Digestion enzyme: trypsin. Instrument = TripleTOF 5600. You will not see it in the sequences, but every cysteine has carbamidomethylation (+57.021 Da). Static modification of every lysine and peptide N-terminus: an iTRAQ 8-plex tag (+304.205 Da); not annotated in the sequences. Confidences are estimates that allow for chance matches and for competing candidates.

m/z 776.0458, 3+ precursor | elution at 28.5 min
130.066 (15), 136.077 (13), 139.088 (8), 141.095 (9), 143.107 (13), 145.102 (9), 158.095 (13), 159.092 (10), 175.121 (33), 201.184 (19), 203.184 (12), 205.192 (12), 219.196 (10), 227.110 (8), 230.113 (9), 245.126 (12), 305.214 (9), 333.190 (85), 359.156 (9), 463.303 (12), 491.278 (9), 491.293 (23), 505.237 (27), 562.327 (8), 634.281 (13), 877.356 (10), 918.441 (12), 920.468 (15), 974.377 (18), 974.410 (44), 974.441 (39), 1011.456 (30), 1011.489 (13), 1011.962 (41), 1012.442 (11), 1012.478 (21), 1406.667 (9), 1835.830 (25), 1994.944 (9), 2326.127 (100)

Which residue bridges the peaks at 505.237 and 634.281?
The match is glutamate (E): gap 129.044, residue mass 129.043.

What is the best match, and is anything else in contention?
WATQELYRPGGEEGDASR
Confidence in the match: almost certain, 99%

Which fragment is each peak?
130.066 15 ?
136.077 13 imm Y
139.088 8 ?
141.095 9 ?
143.107 13 ?
145.102 9 ?
158.095 13 y1-NH3
159.092 10 imm W
175.121 33 y1
201.184 19 ?
203.184 12 ?
205.192 12 ?
219.196 10 ?
227.110 8 ?
230.113 9 internal TQ
245.126 12 y2-NH3
305.214 9 cleaved tag
333.190 85 y3
359.156 9 internal TQE
463.303 12 a1
491.278 9 ?
491.293 23 b1
505.237 27 y5
562.327 8 b2
634.281 13 y6
877.356 10 y9
918.441 12 y17++
920.468 15 b5
974.377 18 ?
974.410 44 y10
974.441 39 ?
1011.456 30 ?
1011.489 13 ?
1011.962 41 ?
1012.442 11 ?
1012.478 21 ?
1406.667 9 y13
1835.830 25 y17
1994.944 9 ?
2326.127 100 prec